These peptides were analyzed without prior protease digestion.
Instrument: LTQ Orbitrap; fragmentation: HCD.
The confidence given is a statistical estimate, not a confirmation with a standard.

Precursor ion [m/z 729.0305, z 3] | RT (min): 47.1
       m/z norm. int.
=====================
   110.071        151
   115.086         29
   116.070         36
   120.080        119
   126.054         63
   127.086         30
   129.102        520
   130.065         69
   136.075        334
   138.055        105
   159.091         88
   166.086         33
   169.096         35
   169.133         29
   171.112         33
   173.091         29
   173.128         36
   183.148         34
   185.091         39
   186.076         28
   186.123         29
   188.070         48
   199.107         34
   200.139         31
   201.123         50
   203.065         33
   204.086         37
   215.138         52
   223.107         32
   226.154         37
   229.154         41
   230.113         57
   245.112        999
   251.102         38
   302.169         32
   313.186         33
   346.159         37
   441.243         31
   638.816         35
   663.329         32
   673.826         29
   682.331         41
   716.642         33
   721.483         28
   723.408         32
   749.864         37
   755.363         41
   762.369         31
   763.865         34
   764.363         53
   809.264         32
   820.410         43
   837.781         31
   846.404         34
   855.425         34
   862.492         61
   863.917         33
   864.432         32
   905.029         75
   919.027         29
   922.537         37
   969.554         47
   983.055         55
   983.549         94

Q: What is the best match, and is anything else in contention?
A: {"PSKQSNNKYAASSYLSLTPE": "99%"}

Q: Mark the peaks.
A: 136.075 immonium Y | 185.091 b_2 | 230.113 AAS internal | 245.112 y_2 | 302.169 SLT internal | 313.186 b_3 | 346.159 y_3 | 441.243 b_4 | 638.816 b_12^2 | 682.331 b_13^2 | 763.865 b_14^2 | 764.363 b_14^2 M+1 | 820.410 b_15^2 | 863.917 b_16^2

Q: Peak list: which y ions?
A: y2 and y3.

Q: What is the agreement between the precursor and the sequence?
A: Using the theoretical m/z of 729.0306, one obtains an error of -0.1 ppm.

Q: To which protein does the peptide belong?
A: Immunoglobulin lambda-1 light chain (P0DOX8), residues 168 to 187; number of other genes with the same peptide: 7.